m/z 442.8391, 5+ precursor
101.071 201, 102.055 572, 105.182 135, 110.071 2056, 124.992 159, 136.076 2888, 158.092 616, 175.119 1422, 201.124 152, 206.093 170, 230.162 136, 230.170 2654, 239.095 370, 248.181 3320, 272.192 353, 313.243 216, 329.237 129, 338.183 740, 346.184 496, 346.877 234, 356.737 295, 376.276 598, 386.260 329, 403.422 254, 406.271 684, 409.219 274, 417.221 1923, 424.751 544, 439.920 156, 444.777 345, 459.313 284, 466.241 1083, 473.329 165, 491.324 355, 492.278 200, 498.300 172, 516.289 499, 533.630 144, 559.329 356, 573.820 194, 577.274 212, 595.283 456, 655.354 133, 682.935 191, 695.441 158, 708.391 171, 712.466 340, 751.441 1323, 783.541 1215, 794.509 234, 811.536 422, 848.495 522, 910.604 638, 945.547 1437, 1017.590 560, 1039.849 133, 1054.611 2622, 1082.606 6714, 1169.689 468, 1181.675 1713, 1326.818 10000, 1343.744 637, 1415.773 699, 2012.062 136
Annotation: 102.055: immonium E | 110.071: immonium H | 136.076: immonium Y | 158.092: y1-NH3 | 175.119: y1 | 201.124: internal VT | 230.170: tag ion | 338.183: y2 | 409.219: y3 | 424.751: b5^2 | 466.241: y4 | 577.274: y5-H2O | 595.283: y5 | 708.391: b10^2 | 751.441: b4 | 848.495: b5 | 945.547: b6 | 1054.611: a7 | 1082.606: b7 | 1181.675: b8 | 1415.773: b10
Sequences that fit:
#1 (+229.16)-RHEVPPHVYAVTEGAYR	99%
Elemental formula: C97[13C]4H153N28[15N]O27 | Monoisotopic mass: 2209.1595 Da | Explained intensity: 51% | Protein: Myosin-14 (MYH14, Q7Z406) | Organism: Homo sapiens | Precursor neutral mass: 2209.159 Da

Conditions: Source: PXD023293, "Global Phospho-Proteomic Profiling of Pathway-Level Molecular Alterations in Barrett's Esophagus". The sample was taken from Homo sapiens. Recorded for this sample: material: esophageal biopsy; multiplexed: Barrett's esophagus, paired adjacent normal and non-Barrett's control biopsies. Proteins were digested with trypsin. Acquisition instrument: Q Exactive HF-X. Peaks come from MaxQuant's processed lists, in which most multiply charged fragments are given as 1+.